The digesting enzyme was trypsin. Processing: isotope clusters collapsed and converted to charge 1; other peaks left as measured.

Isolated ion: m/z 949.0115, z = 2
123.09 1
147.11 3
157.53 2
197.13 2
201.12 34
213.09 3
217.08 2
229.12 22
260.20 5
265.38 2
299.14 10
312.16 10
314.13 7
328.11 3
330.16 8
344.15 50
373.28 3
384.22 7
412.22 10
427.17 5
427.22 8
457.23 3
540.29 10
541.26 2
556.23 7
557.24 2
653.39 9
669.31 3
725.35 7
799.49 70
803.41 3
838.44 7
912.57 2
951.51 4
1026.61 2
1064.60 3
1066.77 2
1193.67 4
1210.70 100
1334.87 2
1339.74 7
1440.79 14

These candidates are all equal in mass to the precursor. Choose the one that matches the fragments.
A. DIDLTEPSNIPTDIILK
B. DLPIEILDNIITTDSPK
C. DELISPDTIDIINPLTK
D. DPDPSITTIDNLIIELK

A; DIDLTEPSNIPTDIILK.

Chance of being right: 99%
Assignments: y1 at 147.11; a2 at 201.12; internal TD at 217.08; b2 at 229.12; y2 at 260.20; internal PSN at 299.14; internal DLT-H2O at 312.16; internal EPS at 314.13; internal DLT at 330.16; b3 at 344.15; y3 at 373.28; internal PSNI at 412.22; b4 at 457.23; internal PTDIIL at 653.39; b6-H2O at 669.31; y7 at 799.49; y8 at 912.57; y9 at 1026.61; y11-NH3 at 1193.67; y11 at 1210.70; y12 at 1339.74; y13 at 1440.79